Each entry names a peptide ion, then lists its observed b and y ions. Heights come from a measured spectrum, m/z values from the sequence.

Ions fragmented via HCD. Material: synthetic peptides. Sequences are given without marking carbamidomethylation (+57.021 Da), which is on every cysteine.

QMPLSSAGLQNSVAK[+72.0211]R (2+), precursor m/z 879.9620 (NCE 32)
175.119(100) "y1"
260.106(22) "b2"
446.272(19) "y3"
601.828(12) "y11²⁺"
632.373(9) "y5"
701.886(4) "y13²⁺"
746.416(32) "y6"
750.412(46) "y14²⁺"
874.474(32) "y7"
1044.580(33) "y9"
1115.617(28) "y10"
1202.649(45) "y11"
1289.681(26) "y12"
1499.818(54) "y14"

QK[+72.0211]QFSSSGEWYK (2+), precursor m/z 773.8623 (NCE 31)
147.113(100) "y1"
310.176(49) "y2"
329.182(52) "b2"
428.695(6) "y7²⁺"
457.241(23) "b3"
496.255(38) "y3"
526.238(22) "b9²⁺"
682.320(21) "y5"
769.352(47) "y6"
856.384(17) "y7"
922.427(5) "b8"
943.416(49) "y8"
1051.469(3) "b9"
1090.484(77) "y9"
1218.543(15) "y10"

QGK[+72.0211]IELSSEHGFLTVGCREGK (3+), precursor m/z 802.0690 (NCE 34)
147.113(100) "y1"
186.087(29) "b2"
204.134(33) "y2"
333.177(36) "y3"
386.203(66) "b3"
499.287(34) "b4"
591.293(33) "b10²⁺"
628.330(14) "b5"
741.414(18) "b6"
1223.620(18) "y11"

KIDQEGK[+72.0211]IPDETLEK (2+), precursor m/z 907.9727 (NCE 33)
147.113(23) "y1"
276.155(21) "y2"
357.213(14) "b3"
389.239(10) "y3"
490.287(16) "y4"
601.319(5) "y10²⁺"
614.314(10) "b5"
619.330(16) "y5"
831.409(100) "y7"
871.452(14) "b7"
944.494(25) "y8"
984.536(61) "b8"
1144.610(6) "y9"
1196.616(9) "b10"
1201.631(21) "y10"
1330.674(9) "y11"
1426.706(7) "b12"
1573.759(8) "y13"

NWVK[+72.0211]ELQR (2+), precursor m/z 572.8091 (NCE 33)
175.119(13) "y1"
301.130(24) "b2"
303.178(6) "y2"
373.214(2) "y5²⁺"
400.198(13) "b3"
416.262(10) "y3"
422.748(2) "y6²⁺"
515.788(1) "y7²⁺"
545.304(25) "y4"
745.420(84) "y5"
844.489(100) "y6"
1030.568(2) "y7"

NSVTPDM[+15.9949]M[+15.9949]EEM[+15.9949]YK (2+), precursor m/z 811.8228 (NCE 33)
147.113(22) "y1"
202.082(79) "b2"
301.151(100) "b3"
310.176(19) "y2"
402.198(49) "b4"
457.212(15) "y3"
505.187(3) "y7²⁺"
586.254(14) "y4"
611.227(83) "y9²⁺"
661.751(25) "y10²⁺"
715.297(10) "y5"
862.332(11) "y6"
1009.367(11) "y7"
1124.394(15) "y8"
1221.447(85) "y9"
1322.495(27) "y10"

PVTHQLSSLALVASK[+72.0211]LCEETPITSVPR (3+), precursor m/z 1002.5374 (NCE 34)
175.119(54) "y1"
197.128(9) "b2"
272.172(86) "y2"
435.235(9) "b4"
458.272(26) "y4"
482.267(12) "b9²⁺"
517.785(43) "b10²⁺"
559.320(34) "y5"
563.294(15) "b5"
574.327(30) "b11²⁺"
676.378(21) "b6"
763.410(15) "b7"
769.457(100) "y7"
850.442(23) "b8"
870.504(45) "y8"
963.526(20) "b9"
999.547(38) "y9"
1034.563(81) "b10"
1128.589(36) "y10"
1147.647(55) "b11"
1246.715(36) "b12"
1317.753(27) "b13"

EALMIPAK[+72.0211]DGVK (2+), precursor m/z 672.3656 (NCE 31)
147.113(14) "y1"
201.087(32) "b2"
246.181(1) "y2"
303.203(9) "y3"
314.171(46) "b3"
345.195(3) "y6²⁺"
393.721(8) "y7²⁺"
418.230(6) "y4"
445.212(15) "b4"
450.263(1) "y8²⁺"
607.844(3) "y11²⁺"
618.346(6) "y5"
689.383(2) "y6"
786.436(100) "y7"
899.520(12) "y8"
1030.560(7) "y9"
1143.644(4) "y10"
1214.681(1) "y11"